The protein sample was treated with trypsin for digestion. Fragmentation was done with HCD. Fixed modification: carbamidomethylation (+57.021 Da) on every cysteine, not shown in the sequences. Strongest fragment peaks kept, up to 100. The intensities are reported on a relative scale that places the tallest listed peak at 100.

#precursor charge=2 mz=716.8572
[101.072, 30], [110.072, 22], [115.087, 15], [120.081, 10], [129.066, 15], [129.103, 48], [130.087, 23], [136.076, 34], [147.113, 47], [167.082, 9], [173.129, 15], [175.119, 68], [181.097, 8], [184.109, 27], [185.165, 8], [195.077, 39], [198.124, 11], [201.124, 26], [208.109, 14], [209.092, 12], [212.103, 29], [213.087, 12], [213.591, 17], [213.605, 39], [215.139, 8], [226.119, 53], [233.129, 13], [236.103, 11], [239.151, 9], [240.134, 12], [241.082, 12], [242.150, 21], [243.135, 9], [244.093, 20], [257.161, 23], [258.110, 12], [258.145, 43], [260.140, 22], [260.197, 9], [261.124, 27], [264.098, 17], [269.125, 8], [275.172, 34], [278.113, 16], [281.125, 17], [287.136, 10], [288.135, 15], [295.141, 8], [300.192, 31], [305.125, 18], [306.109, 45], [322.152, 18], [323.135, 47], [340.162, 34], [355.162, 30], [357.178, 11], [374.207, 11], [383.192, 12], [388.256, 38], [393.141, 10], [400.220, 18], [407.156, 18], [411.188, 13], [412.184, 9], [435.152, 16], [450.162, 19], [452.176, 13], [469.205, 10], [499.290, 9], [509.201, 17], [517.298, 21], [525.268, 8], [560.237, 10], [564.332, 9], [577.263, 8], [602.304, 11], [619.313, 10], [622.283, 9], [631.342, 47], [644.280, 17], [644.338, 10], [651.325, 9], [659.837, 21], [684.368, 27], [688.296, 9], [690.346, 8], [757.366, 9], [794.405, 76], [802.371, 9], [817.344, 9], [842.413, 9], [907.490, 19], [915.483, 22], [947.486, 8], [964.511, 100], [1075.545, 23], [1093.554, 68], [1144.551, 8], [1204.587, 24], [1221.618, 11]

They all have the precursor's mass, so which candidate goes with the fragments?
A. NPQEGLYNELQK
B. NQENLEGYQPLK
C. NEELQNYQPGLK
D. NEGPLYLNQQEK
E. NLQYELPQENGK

A; NPQEGLYNELQK. Matched fragment ions of the b and y series: 15 for A, 3 for B, 5 for C, 3 for D and 2 for E.

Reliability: very strong, 99%
Fragment matches: 101.072: immonium Q, 129.103: y1-H2O+, 130.087: y1-NH3+, 136.076: immonium Y, 147.113: y1+, 184.109: a2+, 195.077: b2-NH3+, 198.124: internal PQ-CO, 212.103: b2+, 215.139: internal EL-CO, 226.119: internal PQ, 242.150: internal LQ, 243.135: internal EL, 244.093: internal NE, 257.161: y2-H2O+, 258.110: internal QE, 258.145: y2-NH3+, 275.172: y2+, 278.113: internal YN, 322.152: b3-H2O+, 323.135: b3-NH3+, 340.162: b3+, 355.162: internal PQE, 357.178: internal NEL, 388.256: y3+, 407.156: internal YNE, 412.184: internal PQEG, 452.176: b4-NH3+, 469.205: b4+, 499.290: y4-H2O+, 509.201: b5-NH3+, 517.298: y4+, 525.268: internal PQEGL, 602.304: y10-H2O++, 622.283: b6-NH3+, 631.342: y5+, 651.325: y11-NH3++, 659.837: y11++, 794.405: y6+, 802.371: b7+, 907.490: y7+, 947.486: y8-NH3+, 964.511: y8+, 1075.545: y9-H2O+, 1093.554: y9+, 1204.587: y10-NH3+, 1221.618: y10+